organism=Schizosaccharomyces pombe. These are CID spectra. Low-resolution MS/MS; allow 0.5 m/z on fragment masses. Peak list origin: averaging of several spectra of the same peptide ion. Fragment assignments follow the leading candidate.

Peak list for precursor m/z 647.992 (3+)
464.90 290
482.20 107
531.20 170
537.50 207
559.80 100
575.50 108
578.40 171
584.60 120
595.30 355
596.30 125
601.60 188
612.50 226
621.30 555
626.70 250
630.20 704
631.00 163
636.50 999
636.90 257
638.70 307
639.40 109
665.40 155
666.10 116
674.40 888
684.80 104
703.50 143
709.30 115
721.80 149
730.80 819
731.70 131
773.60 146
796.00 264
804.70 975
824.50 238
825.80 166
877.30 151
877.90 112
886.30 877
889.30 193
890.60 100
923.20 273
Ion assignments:
- y(4), 537.50
- y(5) +T, 638.70
- y(6) +A, 709.30
- y(7) +D, 824.50
- y(10)++ +LLV, 575.50
- y(12)++ +PT, 674.40
- y(13)++ +L, 730.80
- y(14)++ +F, 804.70
- y(15)++ +Y, 886.30
- b(4), 482.20
- b(5) +L, 595.30
- b(13)++, 703.50
- b(5)-NH3, 578.40
- b(5) isotope, 596.30
Candidate sequences:
  GNYFLPTLLVDATNEM(+15.99)K | almost certain
Protein: Putative aldehyde dehydrogenase-like protein C21C3 (SPBC21C3.15c, Q9P7K9) | Protein positions: 353-369